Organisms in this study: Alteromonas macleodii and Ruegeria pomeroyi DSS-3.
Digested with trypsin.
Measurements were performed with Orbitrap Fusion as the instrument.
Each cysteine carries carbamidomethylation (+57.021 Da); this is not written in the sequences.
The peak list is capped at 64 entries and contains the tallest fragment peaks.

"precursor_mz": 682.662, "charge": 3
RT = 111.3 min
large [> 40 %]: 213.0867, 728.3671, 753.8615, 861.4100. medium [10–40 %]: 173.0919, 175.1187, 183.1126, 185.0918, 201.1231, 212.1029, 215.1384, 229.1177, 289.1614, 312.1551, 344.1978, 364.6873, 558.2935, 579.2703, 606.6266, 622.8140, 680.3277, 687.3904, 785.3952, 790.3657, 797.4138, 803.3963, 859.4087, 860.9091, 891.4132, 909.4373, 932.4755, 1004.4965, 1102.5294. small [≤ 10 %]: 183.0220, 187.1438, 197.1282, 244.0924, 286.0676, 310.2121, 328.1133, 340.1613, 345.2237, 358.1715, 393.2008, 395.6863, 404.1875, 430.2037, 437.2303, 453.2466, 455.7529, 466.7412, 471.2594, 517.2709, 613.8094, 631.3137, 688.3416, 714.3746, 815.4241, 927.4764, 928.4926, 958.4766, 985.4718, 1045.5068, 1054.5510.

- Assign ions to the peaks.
  y1 at 175.12, y3 at 345.22, y6 at 687.39, y6(2+) at 344.20, y8(2+) at 437.23, y10(2+) at 558.29, y11(2+) at 622.81, y12(2+) at 680.33, y13(2+) at 753.86, y14(2+) at 803.40, y15(2+) at 860.91, y16(2+) at 909.44, y16(3+) at 606.63, b2 at 229.12, y7-NH3 at 785.40, y7-NH3(2+) at 393.20, y9-NH3 at 985.47, y11-H2O(2+) at 613.81, a2 at 201.12, int. ADG at 244.09, int. PDV at 312.16, int. DPD at 328.11, y15(2+) isotope at 861.41

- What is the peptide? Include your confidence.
  LDPDVFDEIEADGREGLR
Match confidence: firm